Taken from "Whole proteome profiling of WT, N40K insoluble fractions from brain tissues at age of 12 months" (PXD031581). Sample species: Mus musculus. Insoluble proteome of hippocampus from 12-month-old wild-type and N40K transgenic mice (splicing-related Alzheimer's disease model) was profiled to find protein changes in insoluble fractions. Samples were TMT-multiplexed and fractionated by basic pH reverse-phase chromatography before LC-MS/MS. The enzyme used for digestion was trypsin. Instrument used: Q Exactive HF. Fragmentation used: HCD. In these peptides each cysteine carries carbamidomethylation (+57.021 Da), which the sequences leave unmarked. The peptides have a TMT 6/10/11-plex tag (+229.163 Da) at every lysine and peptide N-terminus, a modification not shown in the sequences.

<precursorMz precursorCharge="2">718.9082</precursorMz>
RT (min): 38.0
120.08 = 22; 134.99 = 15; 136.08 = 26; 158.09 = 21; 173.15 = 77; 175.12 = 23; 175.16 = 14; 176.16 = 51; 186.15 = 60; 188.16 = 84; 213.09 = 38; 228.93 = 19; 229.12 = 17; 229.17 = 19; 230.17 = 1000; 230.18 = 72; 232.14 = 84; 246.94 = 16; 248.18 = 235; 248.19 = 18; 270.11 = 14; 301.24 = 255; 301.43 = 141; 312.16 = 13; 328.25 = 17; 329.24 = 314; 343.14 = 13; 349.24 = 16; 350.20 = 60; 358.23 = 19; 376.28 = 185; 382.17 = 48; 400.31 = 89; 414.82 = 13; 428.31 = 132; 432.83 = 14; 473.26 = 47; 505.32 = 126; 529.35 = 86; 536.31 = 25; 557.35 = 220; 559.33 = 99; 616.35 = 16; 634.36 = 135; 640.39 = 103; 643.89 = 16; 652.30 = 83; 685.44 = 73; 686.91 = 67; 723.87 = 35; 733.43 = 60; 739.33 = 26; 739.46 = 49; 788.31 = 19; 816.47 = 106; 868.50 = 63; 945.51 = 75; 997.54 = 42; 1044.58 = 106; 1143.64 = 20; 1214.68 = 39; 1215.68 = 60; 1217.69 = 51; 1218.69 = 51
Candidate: VVEM(+15.99)VEEK
ID confidence: 99%
Intensity explained: 63%; Bond coverage: 7 of 7; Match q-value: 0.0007; Measured neutral mass: 1435.802 Da; Order not shown by the fragments: none
Marked peaks: 376.28: y1, 505.32: y2, 634.36: y3, 733.43: y4, 329.24: b1, 428.31: b2, 557.35: b3, 616.35: y3-H2O, 816.47: y5-CH4SO, 945.51: y6-CH4SO, 1044.58: y7-CH4SO, 640.39: b4-CH4SO, 739.46: b5-CH4SO, 868.50: b6-CH4SO, 997.54: b7-CH4SO, 301.24: a1, 400.31: a2, 529.35: a3, 686.91: precursor-CH4SO²⁺, 230.17: intact tag